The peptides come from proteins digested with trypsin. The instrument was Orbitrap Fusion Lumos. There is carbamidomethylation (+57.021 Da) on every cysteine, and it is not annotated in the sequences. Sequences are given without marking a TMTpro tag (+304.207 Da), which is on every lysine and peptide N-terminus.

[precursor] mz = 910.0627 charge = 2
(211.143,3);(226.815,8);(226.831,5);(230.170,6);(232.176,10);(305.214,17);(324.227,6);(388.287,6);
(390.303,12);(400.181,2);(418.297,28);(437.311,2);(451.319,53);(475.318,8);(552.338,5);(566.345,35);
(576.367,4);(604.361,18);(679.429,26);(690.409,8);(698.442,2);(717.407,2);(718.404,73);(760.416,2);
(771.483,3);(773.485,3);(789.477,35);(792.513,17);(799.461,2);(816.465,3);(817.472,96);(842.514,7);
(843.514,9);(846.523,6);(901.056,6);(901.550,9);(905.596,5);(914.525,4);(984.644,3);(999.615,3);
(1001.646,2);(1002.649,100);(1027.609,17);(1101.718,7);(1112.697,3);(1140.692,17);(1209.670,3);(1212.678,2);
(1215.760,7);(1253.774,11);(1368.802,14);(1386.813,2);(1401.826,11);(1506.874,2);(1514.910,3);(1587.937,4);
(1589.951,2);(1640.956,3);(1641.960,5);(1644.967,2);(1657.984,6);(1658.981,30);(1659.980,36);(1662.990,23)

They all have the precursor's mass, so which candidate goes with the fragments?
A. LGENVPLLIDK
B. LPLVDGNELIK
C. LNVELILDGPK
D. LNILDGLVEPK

Option: A; peptide: LGENVPLLIDK. Totals of matched b and y ions: 19 for A, 5 for B, 4 for C and 4 for D.

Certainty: 0.99
Explained peaks: 1002.649 (y6), 817.472 (b5), 718.404 (b4), 451.319 (y1), 566.345 (y2), 789.477 (a5), 418.297 (b1), 679.429 (y3), 604.361 (b3), 1027.609 (b7), 792.513 (y4), 305.214 (tag ion), 1140.692 (b8), 1368.802 (b10), 390.303 (a1), 1401.826 (y10), 1253.774 (b9), 901.550 (parent-NH3 2+), 475.318 (b2), 690.409 (a4), 1101.718 (y7), 1215.760 (y8), 901.056 (parent-H2O 2+), 324.227 (PLL internal), 552.338 (PLLID internal), 905.596 (y5), 914.525 (b6), 576.367 (a3), 999.615 (a7), 984.644 (y6-H2O), 1112.697 (a8), 211.143 (PL internal), 400.181 (GENV internal), 799.461 (b5-H2O), 437.311 (PLLI internal)